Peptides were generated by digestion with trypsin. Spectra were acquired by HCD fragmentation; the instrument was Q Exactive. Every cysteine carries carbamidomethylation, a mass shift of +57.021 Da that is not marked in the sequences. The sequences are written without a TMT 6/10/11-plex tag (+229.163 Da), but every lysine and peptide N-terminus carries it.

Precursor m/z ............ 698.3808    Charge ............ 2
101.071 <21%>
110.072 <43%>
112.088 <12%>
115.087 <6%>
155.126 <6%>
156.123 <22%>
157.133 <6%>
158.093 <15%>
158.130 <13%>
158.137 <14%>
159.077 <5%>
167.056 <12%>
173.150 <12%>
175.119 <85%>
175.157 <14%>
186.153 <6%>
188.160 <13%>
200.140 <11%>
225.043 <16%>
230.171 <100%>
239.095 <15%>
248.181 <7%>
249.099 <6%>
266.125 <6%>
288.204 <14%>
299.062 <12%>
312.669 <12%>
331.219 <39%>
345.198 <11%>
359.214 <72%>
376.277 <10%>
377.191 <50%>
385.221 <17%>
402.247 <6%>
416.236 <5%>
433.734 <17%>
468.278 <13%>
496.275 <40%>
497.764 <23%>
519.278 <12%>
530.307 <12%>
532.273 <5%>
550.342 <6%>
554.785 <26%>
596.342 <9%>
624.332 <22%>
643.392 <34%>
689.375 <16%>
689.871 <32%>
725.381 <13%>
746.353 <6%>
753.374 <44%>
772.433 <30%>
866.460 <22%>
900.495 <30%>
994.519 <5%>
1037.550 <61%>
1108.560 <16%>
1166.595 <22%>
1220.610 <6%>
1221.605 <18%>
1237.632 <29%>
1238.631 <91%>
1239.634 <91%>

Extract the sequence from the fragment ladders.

The 2+ precursor at m/z 698.3808 corresponds to a neutral mass of 1394.747 Da.

Beginning at water plus a proton (19.018), read the y ions from the C-terminus:
y1 175.119: +156.101 = R
y2 288.204: +113.085 = L/I
y3 402.247: +114.043 = N
y4 530.307: +128.060 = Q
y5 643.392: +113.085 = L/I
y6 772.433: +129.041 = E
y7 900.495: +128.062 = Q
y8 1037.550: +137.055 = H
From the last y ion to the intact peptide (MH+): 358.20 = E with the terminal +229.16

From the N-terminus, the b series, with one proton (1.007) as its origin:
b1 359.214: +358.207 = E with the terminal +229.16
b2 496.275: +137.061 = H
b3 624.332: +128.057 = Q
b4 753.374: +129.042 = E
b5 866.460: +113.086 = L/I
b6 994.519: +128.059 = Q
b7 1108.560: +114.041 = N
Spacing between the final b ion and MH+ minus water: 269.18 = a gap, perhaps L/I + R

EHQELQNLR matches; calculated mass 1394.747 Da. The masses do not tell L from I, so that choice is not read from the ladders.

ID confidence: near certain
Assigned peaks: 101.07: immonium Q; 110.07: immonium H; 112.09: immonium R-NH3; 158.09: y1-NH3; 175.12: y1; 230.17: whole tag; 266.13: int(HQ); 288.20: y2; 331.22: a1; 359.21: b1; 377.19: b4++; 385.22: y3-NH3; 402.25: y3; 433.73: b5++; 468.28: a2; 496.28: b2; 497.76: b6++; 519.28: y8++; 530.31: y4; 554.79: b7++; 596.34: a3; 624.33: b3; 643.39: y5; 689.38: prec-H2O++; 689.87: prec-NH3++; 725.38: a4; 753.37: b4; 772.43: y6; 866.46: b5; 900.50: y7; 994.52: b6; 1037.55: y8; 1108.56: b7